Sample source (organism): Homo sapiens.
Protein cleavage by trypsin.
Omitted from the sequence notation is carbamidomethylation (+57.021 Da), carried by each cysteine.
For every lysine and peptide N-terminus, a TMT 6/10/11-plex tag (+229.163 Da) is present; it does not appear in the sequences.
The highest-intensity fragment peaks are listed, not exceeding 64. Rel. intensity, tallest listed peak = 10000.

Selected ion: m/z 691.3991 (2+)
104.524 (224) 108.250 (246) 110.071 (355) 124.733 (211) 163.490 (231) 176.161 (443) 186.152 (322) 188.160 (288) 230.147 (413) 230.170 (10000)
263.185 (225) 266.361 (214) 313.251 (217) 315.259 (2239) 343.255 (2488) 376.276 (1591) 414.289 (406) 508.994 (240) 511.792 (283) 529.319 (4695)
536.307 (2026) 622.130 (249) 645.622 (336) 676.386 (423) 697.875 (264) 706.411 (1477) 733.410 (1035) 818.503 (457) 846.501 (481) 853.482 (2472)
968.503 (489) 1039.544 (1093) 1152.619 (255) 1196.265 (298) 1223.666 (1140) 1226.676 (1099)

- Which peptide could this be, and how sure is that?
  IADFGLCK [almost certain]

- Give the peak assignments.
    230.170 tag ion
  315.259 a1+
  343.255 b1+
  376.276 y1+
  414.289 b2+
  529.319 b3+
  536.307 y2+
  676.386 b4+
  706.411 y4+
  733.410 b5+
  818.503 a6+
  846.501 b6+
  853.482 y5+
  968.503 y6+
  1039.544 y7+